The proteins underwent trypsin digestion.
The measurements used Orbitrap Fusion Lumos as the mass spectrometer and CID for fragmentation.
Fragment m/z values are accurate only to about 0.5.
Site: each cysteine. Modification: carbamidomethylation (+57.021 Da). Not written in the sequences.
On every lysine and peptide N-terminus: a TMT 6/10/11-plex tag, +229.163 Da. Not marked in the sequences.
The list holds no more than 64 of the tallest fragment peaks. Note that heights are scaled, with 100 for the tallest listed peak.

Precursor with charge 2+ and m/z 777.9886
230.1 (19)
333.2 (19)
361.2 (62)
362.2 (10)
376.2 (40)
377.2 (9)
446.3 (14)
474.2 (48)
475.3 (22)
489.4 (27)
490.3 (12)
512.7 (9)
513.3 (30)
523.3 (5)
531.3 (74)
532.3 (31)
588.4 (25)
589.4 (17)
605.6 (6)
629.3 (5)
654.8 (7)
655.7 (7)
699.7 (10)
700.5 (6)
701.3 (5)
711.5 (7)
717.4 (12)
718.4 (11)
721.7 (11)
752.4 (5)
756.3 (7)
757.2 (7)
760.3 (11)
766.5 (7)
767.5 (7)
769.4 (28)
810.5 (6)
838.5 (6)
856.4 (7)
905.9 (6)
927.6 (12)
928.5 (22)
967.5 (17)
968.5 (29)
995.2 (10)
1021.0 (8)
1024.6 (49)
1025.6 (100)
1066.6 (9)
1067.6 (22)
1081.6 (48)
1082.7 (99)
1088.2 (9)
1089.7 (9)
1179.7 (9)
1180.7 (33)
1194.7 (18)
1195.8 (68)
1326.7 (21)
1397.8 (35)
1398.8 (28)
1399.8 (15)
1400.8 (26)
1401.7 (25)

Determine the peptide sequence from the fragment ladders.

Precursor at m/z 777.9886 and 2+, hence neutral mass 1553.963 Da.

Take water plus a proton (19.018) as the start and read the y series from the C-terminus:
y1 376.2: +357.2 = K(+229.16)
y2 489.4: +113.2 = L/I
y3 588.4: +99.0 = V
y4 717.4: +129.0 = E
y6 927.6: +210.2 = a gap, perhaps L/I + P
y7 1024.6: +97.0 = P
y8 1081.6: +57.0 = G
y9 1194.7: +113.1 = L/I
From the last y ion to the intact peptide (MH+): 360.3 = M with the terminal +229.16

b ladder from the N-terminus, baseline proton = 1.007:
b1 361.2: +360.2 = M with the terminal +229.16
b2 474.2: +113.0 = L/I
b3 531.3: +57.1 = G
b 838.5: +307.2 = a gap, perhaps C(+57.02) + F, or C(+57.02) + M(+15.99)
b 967.5: +129.0 = E
b 1066.6: +99.1 = V
b 1179.7: +113.1 = L/I
MH+ less water exceeds the last b ion by 357.3, corresponding to K(+229.16)

Combined: MLGP{210.2}EVLK. These steps give only the mass of each gap. Mass does not tell L from I, so L stands for either.

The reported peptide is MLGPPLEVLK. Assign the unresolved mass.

- PL: calculated 210.137, observed 210.2
Calculated mass 1553.962 Da; observed 1553.963 Da.

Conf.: high
Assigned peaks: b_3 at 531.3; b_1 at 361.2; y_7 at 1024.6; b_2 at 474.2; y_8 at 1081.6; y_1 at 376.2; b_3 13C at 532.3; b_3-H2O or y_7²⁺ at 513.3; y_2 at 489.4; y_3 at 588.4; a_1 at 333.2; y_9 at 1194.7; b_7 at 967.5; a_2 at 446.3; y_6 at 927.6; y_4 at 717.4; y_2 13C at 490.3; b_1 13C at 362.2; y_1 13C at 377.2; b_9 at 1179.7; b_8 at 1066.6; b_6 at 838.5; a_6 at 810.5